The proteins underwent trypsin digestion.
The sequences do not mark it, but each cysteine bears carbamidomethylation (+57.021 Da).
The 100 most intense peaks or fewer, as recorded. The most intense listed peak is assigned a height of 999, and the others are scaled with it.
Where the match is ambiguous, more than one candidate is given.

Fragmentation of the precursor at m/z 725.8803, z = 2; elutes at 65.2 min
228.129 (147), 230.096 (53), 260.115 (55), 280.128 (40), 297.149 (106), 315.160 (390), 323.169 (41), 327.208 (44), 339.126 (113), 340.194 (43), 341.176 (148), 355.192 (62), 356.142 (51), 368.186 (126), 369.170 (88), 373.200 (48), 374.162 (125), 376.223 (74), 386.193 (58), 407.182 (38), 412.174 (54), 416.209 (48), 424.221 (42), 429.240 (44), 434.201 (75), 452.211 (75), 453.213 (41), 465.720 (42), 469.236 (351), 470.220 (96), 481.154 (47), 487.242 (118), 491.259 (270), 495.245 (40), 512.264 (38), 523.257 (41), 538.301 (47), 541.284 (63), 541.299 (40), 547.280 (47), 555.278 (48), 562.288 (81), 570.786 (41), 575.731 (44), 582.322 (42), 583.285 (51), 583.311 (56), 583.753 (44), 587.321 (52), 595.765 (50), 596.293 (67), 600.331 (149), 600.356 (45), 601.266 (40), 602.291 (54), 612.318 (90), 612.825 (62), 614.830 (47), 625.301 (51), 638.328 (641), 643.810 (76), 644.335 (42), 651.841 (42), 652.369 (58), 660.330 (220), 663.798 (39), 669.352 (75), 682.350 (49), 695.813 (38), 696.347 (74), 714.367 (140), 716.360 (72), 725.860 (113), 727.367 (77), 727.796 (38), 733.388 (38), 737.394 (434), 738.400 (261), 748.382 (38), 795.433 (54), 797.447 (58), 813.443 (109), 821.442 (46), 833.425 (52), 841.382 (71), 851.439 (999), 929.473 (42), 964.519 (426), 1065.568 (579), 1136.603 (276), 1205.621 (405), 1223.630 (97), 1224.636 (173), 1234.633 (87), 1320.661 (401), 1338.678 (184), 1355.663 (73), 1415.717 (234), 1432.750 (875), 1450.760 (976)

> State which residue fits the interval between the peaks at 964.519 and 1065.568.
That is a gap of 101.049, so it matches threonine (T) (residue mass 101.048).

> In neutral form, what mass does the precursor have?
That works out to 1449.746 Da: (m/z − 1.00728) × 2.

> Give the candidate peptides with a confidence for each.
INSATINVFSWAK
Estimated confidence: confident
Competing matches: none close

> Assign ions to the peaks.
228.13 b2
297.15 b3-H2O
315.16 b3
368.19 b4-H2O
369.17 b4-NH3
374.16 internal NSAT
386.19 b4
469.24 b5-H2O
470.22 b5-NH3
487.24 b5
491.26 y4
582.32 b6-H2O
583.31 b6-NH3
600.33 b6
612.32 y11(2+)
612.83 y11(2+) 13C
638.33 y5
660.33 y12-H2O(2+)
669.35 y12(2+)
714.37 b7
737.39 y6
738.40 y6 13C
795.43 b8-H2O
813.44 b8
833.43 y7-H2O
851.44 y7
964.52 y8
1065.57 y9
1136.60 y10
1205.62 y11-H2O
1223.63 y11
1320.66 y12-NH3
1450.76 precursor

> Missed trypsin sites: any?
Count: 0.

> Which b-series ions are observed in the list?
b2, b3, b4, b5, b6, b7 and b8.

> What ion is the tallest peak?
That's y7 at m/z 851.439, in other words the last 7 residues (NVFSWAK), charge 1+.

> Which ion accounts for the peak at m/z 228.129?
m/z 228.129, ion b2, the first 2 residues (IN), charge 1+.